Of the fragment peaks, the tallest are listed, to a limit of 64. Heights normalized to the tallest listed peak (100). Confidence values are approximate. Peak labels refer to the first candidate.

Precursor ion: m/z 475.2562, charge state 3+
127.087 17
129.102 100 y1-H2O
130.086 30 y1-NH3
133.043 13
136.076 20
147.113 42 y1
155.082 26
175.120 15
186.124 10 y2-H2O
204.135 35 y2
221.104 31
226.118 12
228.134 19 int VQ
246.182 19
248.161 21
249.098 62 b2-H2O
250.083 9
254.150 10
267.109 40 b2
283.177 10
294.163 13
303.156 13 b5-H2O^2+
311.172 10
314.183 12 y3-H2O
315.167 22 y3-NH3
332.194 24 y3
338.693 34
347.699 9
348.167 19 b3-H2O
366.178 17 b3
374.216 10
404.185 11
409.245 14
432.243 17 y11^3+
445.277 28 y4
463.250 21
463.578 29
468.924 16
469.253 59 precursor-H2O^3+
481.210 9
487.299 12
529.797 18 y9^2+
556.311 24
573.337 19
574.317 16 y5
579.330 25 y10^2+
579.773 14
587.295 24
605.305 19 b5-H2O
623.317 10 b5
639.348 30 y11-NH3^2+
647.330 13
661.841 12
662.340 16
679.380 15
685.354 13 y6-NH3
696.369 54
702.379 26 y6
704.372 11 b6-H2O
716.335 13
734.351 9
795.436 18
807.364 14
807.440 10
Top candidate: EHVKEVQQ(+0.98)LQGK
ID confidence: fair
Close rivals: EHVKEVQ(+0.98)QLQGK [speculative]
Taxon: Homo sapiens
Measured neutral mass: 1422.747 Da

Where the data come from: The sample comes from Homo sapiens. Experimental condition: clinical group: histologically normal; time: fetal; material: liver; extract: basic reversed-phase peptide fractionation; method: basic reversed-phase fractionation, LTQ Orbitrap Elite; fraction: 12. Proteins were cut into peptides with trypsin. Fragment ions were generated by HCD.